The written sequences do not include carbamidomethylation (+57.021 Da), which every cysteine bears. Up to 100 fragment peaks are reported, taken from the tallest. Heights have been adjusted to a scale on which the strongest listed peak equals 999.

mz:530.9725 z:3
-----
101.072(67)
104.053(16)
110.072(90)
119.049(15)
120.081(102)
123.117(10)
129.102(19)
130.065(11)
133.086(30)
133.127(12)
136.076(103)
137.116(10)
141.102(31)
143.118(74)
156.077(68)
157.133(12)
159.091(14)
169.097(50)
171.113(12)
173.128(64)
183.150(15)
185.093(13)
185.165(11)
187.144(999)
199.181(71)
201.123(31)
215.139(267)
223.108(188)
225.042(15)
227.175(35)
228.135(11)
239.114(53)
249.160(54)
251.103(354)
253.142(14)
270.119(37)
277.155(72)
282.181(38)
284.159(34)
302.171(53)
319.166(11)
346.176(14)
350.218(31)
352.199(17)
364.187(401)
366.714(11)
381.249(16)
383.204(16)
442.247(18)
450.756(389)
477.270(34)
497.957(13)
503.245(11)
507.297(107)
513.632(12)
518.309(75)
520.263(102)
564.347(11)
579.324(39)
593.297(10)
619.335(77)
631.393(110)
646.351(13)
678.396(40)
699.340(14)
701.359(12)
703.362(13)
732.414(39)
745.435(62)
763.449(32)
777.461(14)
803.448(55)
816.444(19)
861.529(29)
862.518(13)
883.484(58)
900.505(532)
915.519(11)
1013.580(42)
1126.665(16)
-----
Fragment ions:
  110.072 H immonium
  136.076 Y immonium
  141.102 int. PA-CO
  156.077 y1
  169.097 int. PA
  173.128 int. LS-CO
  187.144 a2
  199.181 int. LL-CO
  201.123 int. LS
  215.139 b2
  223.108 int. SY-CO
  227.175 int. LL
  228.135 int. IN
  249.160 int. YL-CO
  251.103 int. SY
  270.119 y2
  277.155 int. YL
  282.181 int. LPA
  284.159 b3-H2O
  302.171 b3
  346.176 int. LSY-H2O
  350.218 int. IVH
  364.187 int. LSY
  366.714 y6++
  381.249 int. PAIV
  383.204 y3
  442.247 y8-NH3++
  450.756 y8++
  477.270 int. LSYL
  507.297 y9++
  518.309 int. PAIVH
  520.263 y4
  619.335 y5
  631.393 int. PAIVHI
  732.414 y6
  745.435 y13++
  803.448 y7
  883.484 y8-NH3
  900.505 y8
  1013.580 y9
  1126.665 y10
Sequence: TLSYLLPAIVHINH (secure, 99%)
PTMs: none
Monoisotopic mass: 1589.8930 Da
Error: +1.7 ppm
Intensity explained: 85%
Source protein: Probable ATP-dependent RNA helicase DDX5 (DDX5, P17844)

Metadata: The biological material was derived from Homo sapiens. Experimental condition: strain: Jurkat; extract: K-GG peptide immunoprecipitation; method: SILAC triple labelling (light/medium/heavy), basic reversed-phase fractionation; fraction: basic reversed-phase fraction 4. Fragmentation by HCD.